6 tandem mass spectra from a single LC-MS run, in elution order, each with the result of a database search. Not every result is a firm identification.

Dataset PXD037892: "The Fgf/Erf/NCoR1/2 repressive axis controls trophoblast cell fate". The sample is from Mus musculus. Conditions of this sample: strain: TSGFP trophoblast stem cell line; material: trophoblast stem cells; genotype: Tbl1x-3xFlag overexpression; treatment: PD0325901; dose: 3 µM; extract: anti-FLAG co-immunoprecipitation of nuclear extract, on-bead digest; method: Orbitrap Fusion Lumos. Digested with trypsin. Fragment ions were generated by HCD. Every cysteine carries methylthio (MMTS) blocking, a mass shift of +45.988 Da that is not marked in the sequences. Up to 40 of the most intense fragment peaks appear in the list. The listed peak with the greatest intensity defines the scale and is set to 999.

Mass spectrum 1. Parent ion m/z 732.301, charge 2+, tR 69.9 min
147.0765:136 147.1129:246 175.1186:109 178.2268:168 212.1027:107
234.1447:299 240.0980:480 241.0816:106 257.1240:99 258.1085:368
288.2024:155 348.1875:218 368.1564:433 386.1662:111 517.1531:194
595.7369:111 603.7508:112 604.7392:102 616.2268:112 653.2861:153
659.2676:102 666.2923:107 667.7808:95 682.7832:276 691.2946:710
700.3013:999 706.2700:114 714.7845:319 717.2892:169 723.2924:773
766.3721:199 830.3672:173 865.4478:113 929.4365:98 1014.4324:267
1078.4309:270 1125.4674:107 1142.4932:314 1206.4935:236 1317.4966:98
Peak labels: p-CH4SO 2+ (700.3013), p-H2O 2+ (723.2924), b_2-H2O (240.0980), b_3-H2O (368.1564), b_2 (258.1085), y_10-CH4SO (1142.4932), y_2 (234.1447), y_9 (1078.4309), y_9-CH4SO (1014.4324), y_1 (147.1129), y_10 (1206.4935), y_3 (348.1875), y_7-CH4SO (766.3721), b_4-H2O (517.1531), y_7 (830.3672), y_6 (717.2892), y_6-CH4SO (653.2861), b_5-H2O (616.2268), y_10 2+ (603.7508), b_3 (386.1662), b_2-NH3 (241.0816), y_11-NH3 2+ (659.2676), int QQ (257.1240), y_8 (929.4365), b_11 (1317.4966), y_11 2+ (667.7808)
Candidates, best first: {"EQQCVIM[Oxidation]AENSK and a sodium ion in place of a proton (+21.982 Da), position not fixed by the fragments": "90%"}

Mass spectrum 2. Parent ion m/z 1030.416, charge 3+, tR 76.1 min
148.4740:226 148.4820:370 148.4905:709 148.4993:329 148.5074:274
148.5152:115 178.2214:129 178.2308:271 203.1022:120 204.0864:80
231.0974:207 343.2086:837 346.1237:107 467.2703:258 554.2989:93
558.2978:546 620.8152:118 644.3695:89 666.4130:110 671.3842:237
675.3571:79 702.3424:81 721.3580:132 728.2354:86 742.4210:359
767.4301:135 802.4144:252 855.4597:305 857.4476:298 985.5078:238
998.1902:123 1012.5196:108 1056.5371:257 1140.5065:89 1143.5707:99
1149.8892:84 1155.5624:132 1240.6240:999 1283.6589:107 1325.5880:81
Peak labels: y_12 (1240.6240), y_3 (343.2086), y_5 (558.2978), y_7 (742.4210), y_8 (857.4476), y_10 (1056.5371), y_9 (985.5078), y_6 (671.3842), b_2 (231.0974), a_2 (203.1022), y_12 2+ (620.8152), b_3 (346.1237), y_11 (1143.5707)
Candidates, best first: {"TEDSDSSSEESDSDTEM[Oxidation]PSAQDAISQPAR via the M+1 peak": "90%"}
Calculated mass: 3087.2218 Da; Order taken from the database: T1-E2, S4-M17, S25-Q26, P27-R29

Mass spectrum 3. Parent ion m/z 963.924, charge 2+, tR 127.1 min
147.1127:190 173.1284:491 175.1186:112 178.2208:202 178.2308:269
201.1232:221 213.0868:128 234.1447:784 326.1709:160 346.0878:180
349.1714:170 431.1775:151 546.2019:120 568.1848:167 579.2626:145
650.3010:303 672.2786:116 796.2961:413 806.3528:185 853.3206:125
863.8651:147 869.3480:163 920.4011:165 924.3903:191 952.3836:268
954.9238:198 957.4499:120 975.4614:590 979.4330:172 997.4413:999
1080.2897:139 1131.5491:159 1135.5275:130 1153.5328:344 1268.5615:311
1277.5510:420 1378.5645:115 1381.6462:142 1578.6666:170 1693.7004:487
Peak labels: y_2 (234.1447), y_9 (975.4614), a_2 (173.1284), b_16 (1693.7004), b_12 (1277.5510), b_7 (796.2961), y_12 (1268.5615), y_6 (650.3010), b_9 (952.3836), b_2 (201.1232), p-H2O 2+ (954.9238), a_9 (924.3903), y_1 (147.1127), y_15 2+ (806.3528), int DDD (346.0878), y_3 (349.1714), b_15 (1578.6666), y_17 2+ (920.4011), int PLD (326.1709), y_11 (1131.5491), b_4 (431.1775), y_16 2+ (863.8651), y_5 (579.2626), y_13 (1381.6462), b_8 (853.3206), y_9-H2O (957.4499), b_5 (546.2019)
Candidates, best first: {"SLDDDLDGVPLDATEDSK plus a sodium ion in place of a proton (+21.982 Da), site not determined": "90%"}

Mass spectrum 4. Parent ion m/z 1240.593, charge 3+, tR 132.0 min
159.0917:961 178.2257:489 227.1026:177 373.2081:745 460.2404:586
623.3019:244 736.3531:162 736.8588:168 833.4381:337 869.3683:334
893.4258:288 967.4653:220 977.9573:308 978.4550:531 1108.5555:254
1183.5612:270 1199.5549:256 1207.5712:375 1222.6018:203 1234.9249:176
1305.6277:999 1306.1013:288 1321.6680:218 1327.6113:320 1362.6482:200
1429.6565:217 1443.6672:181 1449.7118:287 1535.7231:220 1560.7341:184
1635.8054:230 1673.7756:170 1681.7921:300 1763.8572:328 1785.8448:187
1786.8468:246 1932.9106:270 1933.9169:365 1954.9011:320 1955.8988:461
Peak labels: none made
Candidates, best first: unknown

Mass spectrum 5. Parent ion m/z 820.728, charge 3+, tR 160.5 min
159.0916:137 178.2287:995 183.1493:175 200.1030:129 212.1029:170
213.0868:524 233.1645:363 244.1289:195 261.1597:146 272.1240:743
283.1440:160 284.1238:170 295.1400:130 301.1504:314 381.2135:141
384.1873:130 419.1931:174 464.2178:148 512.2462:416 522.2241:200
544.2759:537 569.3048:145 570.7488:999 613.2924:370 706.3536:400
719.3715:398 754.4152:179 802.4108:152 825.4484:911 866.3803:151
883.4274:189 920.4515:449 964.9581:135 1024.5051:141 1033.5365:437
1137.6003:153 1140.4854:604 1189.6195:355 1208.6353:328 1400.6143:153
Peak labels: b_3 (272.1240), y_8 (920.4515), y_9 (1033.5365), y_6 (706.3536), y_11 (1189.6195), a_3 (244.1289), y_16 2+ (883.4274), b_4 (419.1931), y_4 (464.2178), y_17 2+ (964.9581)
Candidates, best first: {"DGVFLYFEDNAGVIVN[Deamidated]NKGEMK": "85%", "DGVFLYFEDNAGVIVNN[Deamidated]KGEMK": "5%"}
Calculated mass: 2459.1679 Da; Order taken from the database: D1-V3, F7-A11, G12-V13, V15-N16, N17-K18, G19-K22

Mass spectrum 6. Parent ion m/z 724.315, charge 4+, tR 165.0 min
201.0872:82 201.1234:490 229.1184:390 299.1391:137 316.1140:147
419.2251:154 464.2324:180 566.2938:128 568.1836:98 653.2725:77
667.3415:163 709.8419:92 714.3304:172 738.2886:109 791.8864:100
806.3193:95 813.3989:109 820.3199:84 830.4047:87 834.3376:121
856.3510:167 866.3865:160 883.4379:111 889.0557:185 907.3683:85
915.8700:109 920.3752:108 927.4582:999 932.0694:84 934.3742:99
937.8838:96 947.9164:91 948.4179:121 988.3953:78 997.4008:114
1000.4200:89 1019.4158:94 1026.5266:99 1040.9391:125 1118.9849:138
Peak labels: y_9 (927.4582), a_2 (201.1234), b_2 (229.1184), y_9 2+ (464.2324), y_7 (667.3415), y_16 2+ (866.3865), y_5 (419.2251), y_6 (566.2938), y_17 2+ M+1 (948.4179), b_7 (738.2886), y_15 2+ (791.8864), y_10 (1026.5266), b_5 (568.1836), y_14-NH3 2+ (709.8419), y_17 2+ (947.9164), b_9 (1000.4200), y_8 (830.4047), int EA (201.0872)
Candidates, best first: {"VEAEDLGVYYCFQGSHVPYTFGGGTK + an aluminium ion in place of three protons (+23.958 Da) (site open)": "40%", "none of these": "60%"}